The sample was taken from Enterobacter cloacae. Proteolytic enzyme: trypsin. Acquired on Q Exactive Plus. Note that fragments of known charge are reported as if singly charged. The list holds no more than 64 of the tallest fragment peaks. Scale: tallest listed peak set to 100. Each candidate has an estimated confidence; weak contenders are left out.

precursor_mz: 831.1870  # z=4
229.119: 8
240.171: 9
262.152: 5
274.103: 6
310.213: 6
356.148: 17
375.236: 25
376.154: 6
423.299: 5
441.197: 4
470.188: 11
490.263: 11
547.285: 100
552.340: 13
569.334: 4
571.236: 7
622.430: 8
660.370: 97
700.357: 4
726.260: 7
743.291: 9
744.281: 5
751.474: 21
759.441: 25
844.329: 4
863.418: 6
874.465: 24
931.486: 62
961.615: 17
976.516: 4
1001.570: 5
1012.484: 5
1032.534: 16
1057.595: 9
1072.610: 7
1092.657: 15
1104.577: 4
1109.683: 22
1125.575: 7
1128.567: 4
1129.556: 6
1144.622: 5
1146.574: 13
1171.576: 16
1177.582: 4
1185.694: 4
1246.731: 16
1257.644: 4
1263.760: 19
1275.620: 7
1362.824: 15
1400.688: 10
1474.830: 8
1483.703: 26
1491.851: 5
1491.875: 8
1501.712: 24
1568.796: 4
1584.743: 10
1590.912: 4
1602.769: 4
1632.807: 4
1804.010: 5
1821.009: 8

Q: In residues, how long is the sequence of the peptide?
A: The peptide is 30 residues long.

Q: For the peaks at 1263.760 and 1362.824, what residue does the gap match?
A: Measured gap 99.064 versus residue mass 99.068: a match to valine (V).

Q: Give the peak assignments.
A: 262.152 y2 +SR, 375.236 y3 +L, 490.263 y4 +D, 547.285 y5 +G, 660.370 y6 +I, 759.441 y7 +V, 874.465 y8 +D, 931.486 y9 +G, 1032.534 y10 +T, 1146.574 y11 +N, 1275.620 y12 +E, 1501.712 y14 +PE, 1602.769 y15 +T, 622.430 b6, 751.474 b7 +E, 961.615 b9 +PI, 1092.657 b10 +M, 1263.760 b11 +K(+43.01), 1362.824 b12 +V, 1491.851 b13 +E, 1821.009 b16 +VET, 1128.567 y11-H2O, 1129.556 y11-NH3, 1483.703 y14-H2O, 1584.743 y15-H2O, 1246.731 b11-NH3, 1474.830 b13-NH3, 1804.010 b16-NH3, 229.119 int VE, 274.103 int TGD, 310.213 int PVL, 356.148 int PEE, 423.299 int PVLL, 470.188 int PEEN, 552.340 int PVLLE, 571.236 int PEENT

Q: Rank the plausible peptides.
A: AKPVLLEPIMK(+43.01)VEVETPEENTGDVIGDLSR
Est. probability: 90%

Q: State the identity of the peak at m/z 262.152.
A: m/z 262.152 is y2: the last 2 residues (SR), charge 1+.

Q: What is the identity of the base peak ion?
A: The peak at m/z 547.285 comes from y5, that is, the last 5 residues (GDLSR), charge 1+.

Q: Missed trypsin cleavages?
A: Missed sites: 0.

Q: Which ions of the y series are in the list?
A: y2, y3, y4, y5, y6, y7, y8, y9, y10, y11, y12, y14 and y15.